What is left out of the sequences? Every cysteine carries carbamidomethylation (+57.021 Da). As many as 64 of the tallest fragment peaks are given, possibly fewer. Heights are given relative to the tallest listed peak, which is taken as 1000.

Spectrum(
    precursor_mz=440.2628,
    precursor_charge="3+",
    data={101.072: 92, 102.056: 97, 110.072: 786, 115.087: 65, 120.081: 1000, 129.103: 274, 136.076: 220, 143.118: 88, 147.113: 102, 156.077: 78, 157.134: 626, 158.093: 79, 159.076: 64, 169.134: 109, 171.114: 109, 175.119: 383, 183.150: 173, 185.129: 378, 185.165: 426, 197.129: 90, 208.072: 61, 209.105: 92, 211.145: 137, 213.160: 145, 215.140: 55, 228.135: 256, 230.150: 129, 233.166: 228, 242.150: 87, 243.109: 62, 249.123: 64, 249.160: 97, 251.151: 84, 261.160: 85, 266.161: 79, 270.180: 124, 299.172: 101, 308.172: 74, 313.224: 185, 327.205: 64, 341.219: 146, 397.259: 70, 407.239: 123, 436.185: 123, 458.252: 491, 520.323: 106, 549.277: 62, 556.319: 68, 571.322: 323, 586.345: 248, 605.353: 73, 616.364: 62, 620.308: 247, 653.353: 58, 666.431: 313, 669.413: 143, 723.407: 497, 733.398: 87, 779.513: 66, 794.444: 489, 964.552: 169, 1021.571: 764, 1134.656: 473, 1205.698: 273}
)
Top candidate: IALGGIAHKPWR, 0.99
Mods: none; Elemental formula: C62H99N19O13; Calculated monoisotopic mass: 1317.7670 Da; Error: -0.3 ppm; Bond coverage: 9 of 11; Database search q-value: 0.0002; Neutral mass: 1317.767 Da
Fragment matches: 175.119: y1+; 458.252: y3+; 586.345: y4+; 723.407: y5+; 794.444: y6+; 964.552: y8+; 1021.571: y9+; 1134.656: y10+; 1205.698: y11+; 185.129: b2+; 158.093: y1-NH3+; 157.134: a2+; 143.118: LG-CO internal; 171.114: LG internal; 209.105: AH internal; 228.135: LGG internal; 242.150: ALG internal; 266.161: HK internal; 299.172: ALGG internal; 341.219: LGGI internal; 110.072: H immonium

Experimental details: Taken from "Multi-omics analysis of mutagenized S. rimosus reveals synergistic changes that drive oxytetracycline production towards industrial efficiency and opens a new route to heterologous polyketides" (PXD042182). The specimen is from Streptomyces rimosus subsp. rimosus. Experimental condition: material: cells. enzyme=trypsin. Recorded on Q Exactive HF. Note that fragments of known charge are reported as if singly charged.